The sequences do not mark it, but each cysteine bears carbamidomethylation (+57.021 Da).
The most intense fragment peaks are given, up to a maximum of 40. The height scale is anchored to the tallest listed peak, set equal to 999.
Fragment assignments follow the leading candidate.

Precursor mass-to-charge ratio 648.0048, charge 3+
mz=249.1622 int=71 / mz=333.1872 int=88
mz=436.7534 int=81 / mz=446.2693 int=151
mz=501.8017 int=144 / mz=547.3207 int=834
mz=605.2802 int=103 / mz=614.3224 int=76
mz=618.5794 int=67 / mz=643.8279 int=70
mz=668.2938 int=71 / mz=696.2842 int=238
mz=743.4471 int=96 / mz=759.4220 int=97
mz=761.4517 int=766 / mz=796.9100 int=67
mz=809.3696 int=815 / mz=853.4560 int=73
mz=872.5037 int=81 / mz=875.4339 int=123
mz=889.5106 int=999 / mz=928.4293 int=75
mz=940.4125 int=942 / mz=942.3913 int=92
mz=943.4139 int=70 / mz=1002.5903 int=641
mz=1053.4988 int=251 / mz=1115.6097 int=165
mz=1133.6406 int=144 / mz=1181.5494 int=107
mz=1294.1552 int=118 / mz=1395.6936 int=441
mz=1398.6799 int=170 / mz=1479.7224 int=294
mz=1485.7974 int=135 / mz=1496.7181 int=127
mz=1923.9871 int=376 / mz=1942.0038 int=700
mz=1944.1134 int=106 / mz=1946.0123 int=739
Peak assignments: y3 +SAR 333.1872; y4 +L 446.2693; y5 +T 547.3207; y6 +K[hydroxyisobutyryl] 761.4517; y7 +Q 889.5106; y8 +L 1002.5903; y8^2 501.8017; y9 +M 1133.6406; b6 696.2842; b7 +L 809.3696; b8 +M 940.4125; b9 +L 1053.4988; b10 +Q 1181.5494; b11 +K[hydroxyisobutyryl] 1395.6936; b12 +T 1496.7181; y6-H2O 743.4471; y7-NH3^2 436.7534; y9-H2O 1115.6097; b12-NH3 1479.7224; b13-NH3^2 796.9100; b15-H2O^2 875.4339; a6 668.2938; parent 1942.0038
Candidate sequences:
1. HQAQACLMLQK[hydroxyisobutyryl]TLSAR | probable, 90%
PTMs: hydroxyisobutyrylation on K11; Calculated monoisotopic mass: 1940.9924 Da; Error: +0.1 ppm; Matched intensity: 77%; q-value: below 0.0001; Observed mass: 1940.993 Da; Order not shown by the fragments: H1-C6, S14-R16

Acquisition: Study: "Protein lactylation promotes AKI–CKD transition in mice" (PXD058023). The material is from Mus musculus. Sample details: material: kidney. The enzyme used for digestion was trypsin. These spectra were measured on timsTOF Pro. The software merged each recognised isotope cluster into one peak at charge 1.